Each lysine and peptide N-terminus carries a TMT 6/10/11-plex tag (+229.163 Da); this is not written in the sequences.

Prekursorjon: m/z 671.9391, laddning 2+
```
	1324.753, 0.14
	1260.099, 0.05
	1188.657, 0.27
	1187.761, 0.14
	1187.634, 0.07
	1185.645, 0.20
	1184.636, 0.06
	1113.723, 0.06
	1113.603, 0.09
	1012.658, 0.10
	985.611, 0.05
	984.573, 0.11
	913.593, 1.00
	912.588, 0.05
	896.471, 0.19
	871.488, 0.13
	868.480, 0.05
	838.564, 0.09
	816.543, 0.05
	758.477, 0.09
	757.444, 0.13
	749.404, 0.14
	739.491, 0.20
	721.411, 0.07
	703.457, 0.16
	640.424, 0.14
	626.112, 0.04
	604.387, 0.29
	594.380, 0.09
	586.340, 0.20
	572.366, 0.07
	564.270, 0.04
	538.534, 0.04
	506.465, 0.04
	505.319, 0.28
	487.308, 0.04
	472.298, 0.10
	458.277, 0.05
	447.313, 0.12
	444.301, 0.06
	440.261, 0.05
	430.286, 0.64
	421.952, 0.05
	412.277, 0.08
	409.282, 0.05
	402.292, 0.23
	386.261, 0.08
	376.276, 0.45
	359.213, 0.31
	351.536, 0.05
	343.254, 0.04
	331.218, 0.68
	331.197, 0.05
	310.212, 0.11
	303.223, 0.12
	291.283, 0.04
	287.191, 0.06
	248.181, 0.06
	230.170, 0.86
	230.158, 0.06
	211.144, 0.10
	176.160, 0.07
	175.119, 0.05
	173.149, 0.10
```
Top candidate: TVPLVVEK (high, 99%)
PTMs: only the fixed ones
Molecular formula: C57[13C]8H113N11[15N]2O16
Precursor mass error: -0.1 ppm
Intensity explained: 59%
Bonds covered: 7 of 7
Precursor neutral mass: 1341.864 Da
Identified fragments: 376.276 (y1 +K), 505.319 (y2 +E), 604.387 (y3 +V), 703.457 (y4 +V), 816.543 (y5 +L), 913.593 (y6 +P), 1012.658 (y7 +V), 331.218 (b1 +T), 430.286 (b2 +V), 640.424 (b4 +PL), 739.491 (b5 +V), 838.564 (b6 +V), 487.308 (y2-18), 412.277 (b2-18), 303.223 (a1), 402.292 (a2), 211.144 (internal PL), 310.212 (internal VPL), 409.282 (internal VPLV), 230.170 (tag ion)

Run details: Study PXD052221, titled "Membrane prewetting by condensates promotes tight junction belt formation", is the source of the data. The material is from Canis lupus familiaris. Experimental condition: strain: MDCK-II. Protease for the digest: trypsin. The data come from Orbitrap Fusion Lumos.